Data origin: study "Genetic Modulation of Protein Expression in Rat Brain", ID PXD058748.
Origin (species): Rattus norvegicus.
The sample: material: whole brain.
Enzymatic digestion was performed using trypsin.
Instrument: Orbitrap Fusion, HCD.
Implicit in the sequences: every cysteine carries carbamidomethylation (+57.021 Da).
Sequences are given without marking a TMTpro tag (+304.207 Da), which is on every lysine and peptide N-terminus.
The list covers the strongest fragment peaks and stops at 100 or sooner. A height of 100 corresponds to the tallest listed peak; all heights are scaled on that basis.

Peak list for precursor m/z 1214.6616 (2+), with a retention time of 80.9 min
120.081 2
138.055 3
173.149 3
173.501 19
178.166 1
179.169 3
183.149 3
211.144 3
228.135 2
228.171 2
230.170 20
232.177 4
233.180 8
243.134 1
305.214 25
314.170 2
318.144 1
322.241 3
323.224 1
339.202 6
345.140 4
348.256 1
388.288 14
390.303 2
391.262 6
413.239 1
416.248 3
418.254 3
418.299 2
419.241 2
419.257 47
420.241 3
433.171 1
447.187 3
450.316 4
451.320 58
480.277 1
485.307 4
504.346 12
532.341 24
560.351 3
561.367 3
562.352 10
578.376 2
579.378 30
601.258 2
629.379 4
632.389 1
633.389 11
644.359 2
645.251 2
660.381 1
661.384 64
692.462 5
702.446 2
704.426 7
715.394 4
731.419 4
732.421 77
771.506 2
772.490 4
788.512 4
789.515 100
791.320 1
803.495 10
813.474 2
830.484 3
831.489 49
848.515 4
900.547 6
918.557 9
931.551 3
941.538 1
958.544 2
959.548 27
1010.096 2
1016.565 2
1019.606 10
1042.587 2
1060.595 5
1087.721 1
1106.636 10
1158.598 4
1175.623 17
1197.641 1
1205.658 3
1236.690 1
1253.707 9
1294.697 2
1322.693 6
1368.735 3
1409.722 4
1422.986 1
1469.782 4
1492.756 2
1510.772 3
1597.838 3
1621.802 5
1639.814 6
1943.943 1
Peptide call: NLEAVQTDFSTEPLQK
ID confidence: confident
Close rivals: none close
Modifications: only the fixed ones; Elemental formula: C95[13C]14H176N22[15N]4O35; Precursor error: -2.3 ppm; Matched intensity: 82%; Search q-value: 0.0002; Measured neutral mass: 2427.309 Da
Fragment annotation: 120.081: imm. F, 183.149: int PL-28, 211.144: int PL, 228.135: int VQ, 243.134: int LE, 305.214: cleaved tag, 314.170: int LEA, 339.202: int PLQ, 345.140: int QTD, 391.262: a1, 413.239: int LEAV, 419.257: b1, 451.320: y1, 504.346: a2, 532.341: b2, 561.367: y2-18, 562.352: y2-17, 579.378: y2, 633.389: a3, 644.359: b3-17, 661.384: b3, 692.462: y3, 704.426: a4, 715.394: b4-17, 732.421: b4, 771.506: y4-18, 772.490: y4-17, 789.515: y4, 803.495: a5, 813.474: b5-18, 831.489: b5, 900.547: y5-18, 918.557: y5, 931.551: a6, 941.538: b6-18, 959.548: b6, 1019.606: y6, 1042.587: b7-18, 1060.595: b7, 1106.636: y7, 1158.598: b8-17, 1175.623: b8, 1205.658: parent-18(2+), 1253.707: y8, 1294.697: a9, 1322.693: b9, 1368.735: y9, 1409.722: b10, 1469.782: y10, 1492.756: b11-18, 1510.772: b11, 1597.838: y11, 1621.802: b12-18, 1639.814: b12